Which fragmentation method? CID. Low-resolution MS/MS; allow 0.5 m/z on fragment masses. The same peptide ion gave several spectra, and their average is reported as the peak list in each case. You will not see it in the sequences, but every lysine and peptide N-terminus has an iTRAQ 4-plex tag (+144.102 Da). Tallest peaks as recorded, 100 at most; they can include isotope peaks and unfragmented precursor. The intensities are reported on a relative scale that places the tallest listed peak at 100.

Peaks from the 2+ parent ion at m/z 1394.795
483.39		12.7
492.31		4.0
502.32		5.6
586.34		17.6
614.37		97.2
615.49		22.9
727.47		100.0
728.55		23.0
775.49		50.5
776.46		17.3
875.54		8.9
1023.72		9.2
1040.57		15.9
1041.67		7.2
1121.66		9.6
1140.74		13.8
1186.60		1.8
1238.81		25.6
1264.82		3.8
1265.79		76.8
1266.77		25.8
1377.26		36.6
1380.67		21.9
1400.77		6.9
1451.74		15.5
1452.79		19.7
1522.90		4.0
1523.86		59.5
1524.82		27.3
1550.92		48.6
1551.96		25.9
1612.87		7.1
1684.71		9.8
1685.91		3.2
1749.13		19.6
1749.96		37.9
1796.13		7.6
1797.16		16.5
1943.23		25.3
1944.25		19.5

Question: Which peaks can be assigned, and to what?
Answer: [(492.31, "y3+ +NSK"), (775.49, "y6+ +PDA"), (1265.79, "y9+ +KFA"), (1380.67, "y10+ +D"), (1451.74, "y11+ +A"), (1550.92, "y12+ +V"), (1749.13, "y14+ +VV"), (614.37, "b5+"), (727.47, "b6+ +L"), (1040.57, "b9+ +PTD"), (1238.81, "b11+ +VV"), (1523.86, "b14+ +VAD"), (1796.13, "b15+ +K"), (1943.23, "b16+ +F"), (483.39, "b4-H2O+"), (1121.66, "b10-H2O+"), (586.34, "a5+"), (615.49, "b5+ isotope"), (728.55, "b6+ isotope"), (776.46, "y6+ isotope"), (1041.67, "b9+ isotope"), (1266.77, "y9+ isotope"), (1524.82, "b14+ isotope"), (1551.96, "y12+ isotope"), (1944.25, "b16+ isotope")]

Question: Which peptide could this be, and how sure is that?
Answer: GVSLLLPTDVVVADKFAPDANSK, 0.99

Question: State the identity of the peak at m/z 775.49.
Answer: The identity of the m/z 775.49 peak is y6+: the last 6 residues (PDANSK), charge 1+.